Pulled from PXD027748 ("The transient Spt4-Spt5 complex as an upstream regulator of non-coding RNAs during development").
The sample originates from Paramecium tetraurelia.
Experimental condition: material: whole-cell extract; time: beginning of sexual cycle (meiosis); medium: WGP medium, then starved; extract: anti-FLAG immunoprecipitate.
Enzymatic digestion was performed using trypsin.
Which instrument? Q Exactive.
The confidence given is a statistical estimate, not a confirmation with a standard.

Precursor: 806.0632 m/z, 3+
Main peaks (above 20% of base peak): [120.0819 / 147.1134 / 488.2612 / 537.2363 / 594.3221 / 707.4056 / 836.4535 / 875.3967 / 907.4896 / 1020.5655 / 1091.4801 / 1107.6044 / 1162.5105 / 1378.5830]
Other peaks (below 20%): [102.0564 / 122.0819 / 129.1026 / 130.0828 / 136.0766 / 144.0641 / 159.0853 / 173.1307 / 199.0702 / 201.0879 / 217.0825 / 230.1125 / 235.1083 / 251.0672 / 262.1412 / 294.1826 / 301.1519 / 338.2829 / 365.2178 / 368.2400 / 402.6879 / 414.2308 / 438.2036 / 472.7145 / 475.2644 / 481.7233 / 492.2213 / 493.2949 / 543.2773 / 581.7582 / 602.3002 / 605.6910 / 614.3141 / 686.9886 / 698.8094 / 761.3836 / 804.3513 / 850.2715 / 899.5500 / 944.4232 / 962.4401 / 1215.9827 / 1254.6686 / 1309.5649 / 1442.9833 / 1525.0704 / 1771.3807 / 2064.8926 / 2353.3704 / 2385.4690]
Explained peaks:
imm. E: 102.0564
imm. F: 120.0819
y1-H2O: 129.1026
y1: 147.1134
internal SE-H2O: 199.0702
internal EA: 201.0879
internal SE: 217.0825
internal TQ: 230.1125
internal FS: 235.1083
y2: 294.1826
internal VNS: 301.1519
y3: 365.2178
b8 2+: 402.6879
b9 2+: 438.2036
b10-H2O 2+: 472.7145
y4-H2O: 475.2644
b10 2+: 481.7233
b5: 488.2612
b11-H2O 2+: 537.2363
b12 2+: 581.7582
y5: 594.3221
b6: 602.3002
b14 2+: 698.8094
y6: 707.4056
b8: 804.3513
y7: 836.4535
b9: 875.3967
y8: 907.4896
b10-H2O: 944.4232
b10: 962.4401
y9: 1020.5655
b11: 1091.4801
y10: 1107.6044
b12: 1162.5105
y11: 1254.6686
b13: 1309.5649
b14-H2O: 1378.5830
Best match: HGPPVNSDASEAFSIAEITQAFK
Match confidence: 99%
Elemental formula: C107H162N28O36
Calculated mass: 2415.1707 Da
Mass error: -1.2 ppm
Cleavages seen: 16 of 22
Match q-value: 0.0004
Source protein: Polyadenylate-binding protein (GSPATT00030569001, A0BN15)
Protein's organism: Paramecium tetraurelia
Order not shown by the fragments: H1-V5, S7-D8, T19-Q20